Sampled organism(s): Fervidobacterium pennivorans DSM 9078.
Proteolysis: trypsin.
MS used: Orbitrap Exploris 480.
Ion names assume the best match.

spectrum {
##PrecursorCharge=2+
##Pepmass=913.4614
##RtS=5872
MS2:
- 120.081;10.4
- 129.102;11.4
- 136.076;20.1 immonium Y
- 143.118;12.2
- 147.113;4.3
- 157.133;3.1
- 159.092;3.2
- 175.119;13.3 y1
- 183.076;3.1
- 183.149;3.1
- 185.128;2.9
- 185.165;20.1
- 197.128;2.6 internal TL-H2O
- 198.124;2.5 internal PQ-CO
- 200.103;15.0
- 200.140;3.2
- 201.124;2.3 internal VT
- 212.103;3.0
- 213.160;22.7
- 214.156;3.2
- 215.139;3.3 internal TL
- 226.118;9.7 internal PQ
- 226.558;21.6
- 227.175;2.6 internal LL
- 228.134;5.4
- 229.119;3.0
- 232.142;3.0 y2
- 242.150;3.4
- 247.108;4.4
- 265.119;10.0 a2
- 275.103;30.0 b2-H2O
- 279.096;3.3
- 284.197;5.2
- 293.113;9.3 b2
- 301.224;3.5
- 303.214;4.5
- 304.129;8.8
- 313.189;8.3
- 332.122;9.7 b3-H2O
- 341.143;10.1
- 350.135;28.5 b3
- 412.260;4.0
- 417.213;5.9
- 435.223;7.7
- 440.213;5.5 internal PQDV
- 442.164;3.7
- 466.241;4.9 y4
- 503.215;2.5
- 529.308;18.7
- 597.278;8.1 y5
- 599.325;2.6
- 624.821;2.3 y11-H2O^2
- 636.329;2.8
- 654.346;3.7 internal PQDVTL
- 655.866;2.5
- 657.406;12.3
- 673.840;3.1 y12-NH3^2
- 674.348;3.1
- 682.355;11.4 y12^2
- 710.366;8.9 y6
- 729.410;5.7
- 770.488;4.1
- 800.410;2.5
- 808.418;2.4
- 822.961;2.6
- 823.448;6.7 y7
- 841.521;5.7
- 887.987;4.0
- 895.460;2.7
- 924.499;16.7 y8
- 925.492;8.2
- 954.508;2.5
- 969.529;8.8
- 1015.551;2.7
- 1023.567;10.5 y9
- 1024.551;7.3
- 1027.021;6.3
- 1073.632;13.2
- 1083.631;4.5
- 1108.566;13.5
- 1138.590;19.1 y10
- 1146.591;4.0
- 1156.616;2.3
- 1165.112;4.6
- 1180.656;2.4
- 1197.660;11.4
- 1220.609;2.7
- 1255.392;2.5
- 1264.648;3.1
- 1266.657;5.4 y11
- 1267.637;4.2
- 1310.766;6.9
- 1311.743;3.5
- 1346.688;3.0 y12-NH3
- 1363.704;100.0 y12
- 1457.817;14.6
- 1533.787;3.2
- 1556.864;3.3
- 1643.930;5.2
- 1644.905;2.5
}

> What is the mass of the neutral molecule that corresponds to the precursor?
The calculation (m/z − 1.00728) × 2 returns 1824.908 Da.

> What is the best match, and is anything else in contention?
EYGIPQDVTLLMYAGR
Chance of being right: 0.99
Probably mixed in: VLAQIYDYMSVFLNNQAIKPEKR, 3+, precursor 914.15. Ions: 213.160 -> b2 | 284.197 -> b3 | 303.214 -> y2 | 529.308 -> y4 | 657.406 -> y5 | 770.488 -> y6 | 841.521 -> y7 | 1083.631 -> y9 | 1457.817 -> y12 | 1643.930 -> y14